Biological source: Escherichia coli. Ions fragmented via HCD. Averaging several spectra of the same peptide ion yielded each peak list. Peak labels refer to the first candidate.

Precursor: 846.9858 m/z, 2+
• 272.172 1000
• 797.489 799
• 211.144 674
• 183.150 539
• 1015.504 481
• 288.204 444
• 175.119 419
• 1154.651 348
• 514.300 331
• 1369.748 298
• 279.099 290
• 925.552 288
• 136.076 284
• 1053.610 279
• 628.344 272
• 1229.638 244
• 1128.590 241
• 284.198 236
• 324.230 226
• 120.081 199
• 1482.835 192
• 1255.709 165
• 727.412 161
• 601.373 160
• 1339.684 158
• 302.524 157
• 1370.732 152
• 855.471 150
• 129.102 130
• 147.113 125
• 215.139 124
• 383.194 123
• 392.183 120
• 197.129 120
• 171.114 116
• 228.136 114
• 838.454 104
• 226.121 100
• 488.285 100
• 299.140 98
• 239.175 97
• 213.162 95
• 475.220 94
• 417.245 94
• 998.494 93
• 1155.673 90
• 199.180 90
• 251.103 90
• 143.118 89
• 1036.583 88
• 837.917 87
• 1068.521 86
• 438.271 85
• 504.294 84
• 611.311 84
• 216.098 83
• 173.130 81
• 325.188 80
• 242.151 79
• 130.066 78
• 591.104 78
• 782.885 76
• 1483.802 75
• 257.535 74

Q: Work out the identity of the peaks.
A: y1 = 175.119, a2 = 183.150, int PV = 197.129, b2 = 211.144, int VL = 213.162, int NT = 216.098, int QP = 226.121, int LN = 228.136, int VLA = 284.198, y2 = 288.204, b3 = 324.230, int QPV = 325.188, y3 = 417.245, b4 = 438.271, y4 = 488.285, y5 = 601.373, y11(2+) = 628.344, y7 = 797.489, y8 = 925.552, y9-NH3 = 1036.583, y9 = 1053.610, y10 = 1154.651, y10 isotope = 1155.673, y11 = 1255.709, y12 = 1369.748, y12 isotope = 1370.732, y13 = 1482.835

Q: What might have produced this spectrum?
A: PLLNTTQQPVLAELR (99%)

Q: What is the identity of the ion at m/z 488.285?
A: What appears at m/z 488.285 is y4, namely the last 4 residues (AELR), charge 1+.

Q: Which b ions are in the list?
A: b2, b3 and b4.

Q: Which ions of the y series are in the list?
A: y1, y2, y3, y4, y5, y7, y8, y9, y10, y11, y12 and y13.